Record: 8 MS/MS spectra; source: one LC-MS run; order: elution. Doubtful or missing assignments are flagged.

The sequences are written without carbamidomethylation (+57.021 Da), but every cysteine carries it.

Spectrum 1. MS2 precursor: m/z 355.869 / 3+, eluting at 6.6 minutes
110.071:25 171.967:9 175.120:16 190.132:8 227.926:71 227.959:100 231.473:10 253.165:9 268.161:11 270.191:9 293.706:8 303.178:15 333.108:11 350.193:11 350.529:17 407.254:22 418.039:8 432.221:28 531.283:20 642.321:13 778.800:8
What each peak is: 110.07: imm(H); 175.12: y1; 253.17: b2-NH3; 268.16: b4(2+); 270.19: b2; 303.18: y2; 350.19: parent-NH3(3+); 407.25: b3; 432.22: y3; 531.28: y4; 642.32: y5-NH3
Possible peptides:
- LRHQVEQR	secure
Theoretical neutral mass: 1064.5839 Da
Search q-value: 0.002
Neutral mass: 1064.585 Da

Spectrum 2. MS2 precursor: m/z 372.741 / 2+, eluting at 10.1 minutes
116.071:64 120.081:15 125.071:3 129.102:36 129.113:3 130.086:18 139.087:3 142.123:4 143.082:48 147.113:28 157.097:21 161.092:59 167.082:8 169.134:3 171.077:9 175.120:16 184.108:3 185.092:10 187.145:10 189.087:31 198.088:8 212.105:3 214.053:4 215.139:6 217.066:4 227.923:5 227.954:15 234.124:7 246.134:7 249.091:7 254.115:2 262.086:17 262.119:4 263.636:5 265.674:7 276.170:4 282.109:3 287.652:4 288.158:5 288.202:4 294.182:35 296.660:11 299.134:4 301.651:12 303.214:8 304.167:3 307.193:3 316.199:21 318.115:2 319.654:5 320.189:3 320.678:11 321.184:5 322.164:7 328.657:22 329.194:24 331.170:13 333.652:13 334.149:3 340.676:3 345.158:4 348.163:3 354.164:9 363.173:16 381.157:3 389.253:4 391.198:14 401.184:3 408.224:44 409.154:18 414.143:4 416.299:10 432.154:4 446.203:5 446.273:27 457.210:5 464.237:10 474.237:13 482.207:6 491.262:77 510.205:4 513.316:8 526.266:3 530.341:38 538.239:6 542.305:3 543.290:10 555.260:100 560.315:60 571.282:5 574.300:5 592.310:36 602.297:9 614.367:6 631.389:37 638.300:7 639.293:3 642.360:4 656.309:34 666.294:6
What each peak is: -
Possible peptides: unassigned
Neutral mass: 743.467 Da

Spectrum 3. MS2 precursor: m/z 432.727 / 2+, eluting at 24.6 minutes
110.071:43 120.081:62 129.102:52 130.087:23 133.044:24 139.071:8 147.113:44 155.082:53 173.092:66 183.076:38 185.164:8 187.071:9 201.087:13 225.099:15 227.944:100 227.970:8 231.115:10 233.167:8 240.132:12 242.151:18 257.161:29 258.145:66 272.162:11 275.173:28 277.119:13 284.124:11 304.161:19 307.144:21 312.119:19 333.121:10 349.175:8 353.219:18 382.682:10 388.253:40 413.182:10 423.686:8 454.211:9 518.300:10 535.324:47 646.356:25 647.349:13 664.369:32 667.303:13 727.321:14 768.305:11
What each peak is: 120.08: imm(F); 129.10: y1-H2O; 130.09: y1-NH3; 147.11: y1; 173.09: a2; 183.08: b2-H2O; 201.09: b2; 242.15: int. LQ; 257.16: y2-H2O; 258.15: y2-NH3; 275.17: y2; 277.12: int. EF; 312.12: b3-H2O; 388.25: y3; 518.30: y4-NH3; 535.32: y4; 646.36: y5-H2O; 647.35: y5-NH3; 664.37: y5
Possible peptides:
- EAEFLQK	probable
Theoretical neutral mass: 863.4389 Da
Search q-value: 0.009
Neutral mass: 863.439 Da

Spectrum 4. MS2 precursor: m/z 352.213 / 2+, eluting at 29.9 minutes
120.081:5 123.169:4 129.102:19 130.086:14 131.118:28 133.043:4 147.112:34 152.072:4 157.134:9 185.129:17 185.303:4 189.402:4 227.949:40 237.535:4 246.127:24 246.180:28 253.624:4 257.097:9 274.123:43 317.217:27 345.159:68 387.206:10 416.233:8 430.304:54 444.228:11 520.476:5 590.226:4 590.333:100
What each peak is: -
Possible peptides: none found
Neutral mass: 702.411 Da

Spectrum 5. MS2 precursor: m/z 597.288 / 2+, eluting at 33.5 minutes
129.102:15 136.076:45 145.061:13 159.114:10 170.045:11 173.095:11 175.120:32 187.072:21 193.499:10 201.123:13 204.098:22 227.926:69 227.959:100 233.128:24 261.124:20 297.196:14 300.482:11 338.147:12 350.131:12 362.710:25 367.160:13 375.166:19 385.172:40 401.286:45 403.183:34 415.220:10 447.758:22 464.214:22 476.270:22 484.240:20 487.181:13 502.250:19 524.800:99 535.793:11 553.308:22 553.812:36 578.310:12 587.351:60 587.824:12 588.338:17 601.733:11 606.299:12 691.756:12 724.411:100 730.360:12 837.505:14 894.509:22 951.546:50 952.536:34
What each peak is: -
Possible peptides: no peptide assigned
Neutral mass: 1192.561 Da

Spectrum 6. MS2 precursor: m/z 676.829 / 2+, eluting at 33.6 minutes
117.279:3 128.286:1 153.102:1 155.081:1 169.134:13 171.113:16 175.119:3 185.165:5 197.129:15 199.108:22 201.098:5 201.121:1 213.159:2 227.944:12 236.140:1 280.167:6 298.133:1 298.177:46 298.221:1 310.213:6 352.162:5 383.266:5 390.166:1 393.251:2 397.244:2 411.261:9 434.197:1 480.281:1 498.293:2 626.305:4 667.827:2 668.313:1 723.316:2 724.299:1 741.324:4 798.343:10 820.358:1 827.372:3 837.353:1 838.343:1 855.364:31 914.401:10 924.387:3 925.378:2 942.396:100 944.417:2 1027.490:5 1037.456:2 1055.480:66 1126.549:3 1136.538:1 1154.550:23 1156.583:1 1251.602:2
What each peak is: 171.11: a2; 175.12: y1; 185.17: int. LV-CO; 199.11: b2; 213.16: int. LV; 310.21: int. PLV; 383.27: a4; 393.25: b4-H2O; 397.24: int. PLVS; 411.26: b4; 480.28: b5-H2O; 498.29: b5; 626.31: y11(2+); 667.83: parent-H2O(2+); 668.31: parent-NH3(2+); 837.35: y7-H2O; 838.34: y7-NH3; 855.36: y7; 924.39: y8-H2O; 925.38: y8-NH3; 942.40: y8; 1136.54: y10-H2O; 1154.55: y10; 1251.60: y11
Possible peptides:
- TPLVSPYSMDSR	uncertain
Neutral mass: 1351.643 Da

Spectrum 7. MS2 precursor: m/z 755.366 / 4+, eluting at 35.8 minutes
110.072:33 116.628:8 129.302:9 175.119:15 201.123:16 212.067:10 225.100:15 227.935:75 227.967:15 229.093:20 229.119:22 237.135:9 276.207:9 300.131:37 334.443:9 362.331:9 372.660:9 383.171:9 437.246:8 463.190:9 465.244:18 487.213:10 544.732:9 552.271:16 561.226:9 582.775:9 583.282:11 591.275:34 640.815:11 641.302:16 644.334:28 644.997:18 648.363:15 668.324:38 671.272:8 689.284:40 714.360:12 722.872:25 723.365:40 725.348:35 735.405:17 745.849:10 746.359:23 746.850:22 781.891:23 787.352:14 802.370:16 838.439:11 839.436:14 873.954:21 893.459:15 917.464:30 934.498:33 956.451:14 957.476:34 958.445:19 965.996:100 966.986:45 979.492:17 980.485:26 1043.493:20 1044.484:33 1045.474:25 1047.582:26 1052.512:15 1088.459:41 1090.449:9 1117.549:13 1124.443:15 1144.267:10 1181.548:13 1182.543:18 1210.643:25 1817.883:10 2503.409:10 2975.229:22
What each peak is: -
Possible peptides: unassigned
Neutral mass: 3017.435 Da
Several fragments fit a peptide of similar m/z: NNAYLAQSPQLYK [z=2] - 229.09: b2; 300.13: b3; 463.19: b4; 735.41: y6; 934.50: y8; 1047.58: y9; 1210.64: y10

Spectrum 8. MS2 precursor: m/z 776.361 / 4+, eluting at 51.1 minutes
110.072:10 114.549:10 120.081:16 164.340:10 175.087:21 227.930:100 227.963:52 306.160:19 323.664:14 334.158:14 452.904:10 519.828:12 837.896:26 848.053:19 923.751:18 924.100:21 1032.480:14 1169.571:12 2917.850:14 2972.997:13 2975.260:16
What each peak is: -
Possible peptides: no peptide assigned
Neutral mass: 3101.415 Da

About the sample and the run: Species in the dataset: Mus musculus and Heterocephalus glaber. Tissue homogenized in RIPA, SDS-PAGE, gel bands (22-65 kDa) excised, reduced, alkylated, trypsin digested, StageTip cleanup; nanoLC C18 on Orbitrap Exploris 480 with FAIMS (-40/-60 V), DDA top 12. Conditions of this sample: extract: in-gel tryptic digest. The peptides come from proteins digested with trypsin. Measured on Orbitrap Exploris 480 (HCD).